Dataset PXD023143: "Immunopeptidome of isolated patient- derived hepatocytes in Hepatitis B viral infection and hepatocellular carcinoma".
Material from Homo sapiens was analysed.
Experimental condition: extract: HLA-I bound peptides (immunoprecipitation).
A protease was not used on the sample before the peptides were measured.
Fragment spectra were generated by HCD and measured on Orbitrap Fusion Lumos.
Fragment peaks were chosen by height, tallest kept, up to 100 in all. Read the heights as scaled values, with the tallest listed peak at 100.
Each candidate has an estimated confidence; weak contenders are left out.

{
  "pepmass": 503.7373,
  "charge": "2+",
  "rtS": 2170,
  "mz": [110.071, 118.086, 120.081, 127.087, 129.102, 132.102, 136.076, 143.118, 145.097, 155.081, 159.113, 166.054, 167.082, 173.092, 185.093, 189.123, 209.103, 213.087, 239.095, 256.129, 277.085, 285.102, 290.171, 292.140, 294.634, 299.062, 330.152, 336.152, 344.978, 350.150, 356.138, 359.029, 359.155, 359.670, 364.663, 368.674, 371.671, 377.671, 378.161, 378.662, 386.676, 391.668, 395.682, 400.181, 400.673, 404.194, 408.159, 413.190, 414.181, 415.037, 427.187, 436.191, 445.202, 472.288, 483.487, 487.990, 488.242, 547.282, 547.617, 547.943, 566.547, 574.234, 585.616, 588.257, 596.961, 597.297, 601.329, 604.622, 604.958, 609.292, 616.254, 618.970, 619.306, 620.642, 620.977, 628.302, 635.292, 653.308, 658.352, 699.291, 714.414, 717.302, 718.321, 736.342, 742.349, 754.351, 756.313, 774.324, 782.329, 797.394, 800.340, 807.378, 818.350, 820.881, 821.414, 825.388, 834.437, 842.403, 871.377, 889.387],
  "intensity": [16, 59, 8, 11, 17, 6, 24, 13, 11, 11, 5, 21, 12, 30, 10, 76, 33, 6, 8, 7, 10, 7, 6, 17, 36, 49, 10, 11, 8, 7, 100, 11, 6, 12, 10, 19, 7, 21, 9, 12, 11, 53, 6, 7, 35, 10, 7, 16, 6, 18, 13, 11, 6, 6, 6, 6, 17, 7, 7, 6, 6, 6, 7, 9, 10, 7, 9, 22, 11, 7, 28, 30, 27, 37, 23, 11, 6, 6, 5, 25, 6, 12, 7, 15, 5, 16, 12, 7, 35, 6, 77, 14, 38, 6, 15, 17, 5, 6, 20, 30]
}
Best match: AHM[+15.9949]PYTTAV, probability 99%
Molecular formula: C44H67N11O14S
Calculated monoisotopic mass: 1005.4590 Da
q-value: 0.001
Order not shown by the fragments: A1-H2, P4-Y5
Peak assignments: immonium H (110.071) | y1 (118.086) | immonium Y (136.076) | y2 (189.123) | b2 (209.103) | y3 (290.171) | b3-CH4SO (292.140) | b6-H2O 2+ (350.150) | b3 (356.138) | b6 2+ (359.155) | b7-H2O 2+ (400.673) | int. M[+15.9949]PY (408.159) | b8-H2O 2+ (436.191) | b8 2+ (445.202) | a5 (588.257) | b5 (616.254) | b6-CH4SO (653.308) | b6-H2O (699.291) | b6 (717.302) | b7-CH4SO (754.351) | b7-H2O (800.340) | b7 (818.350) | b8-CH4SO (825.388) | b8-H2O (871.377) | b8 (889.387)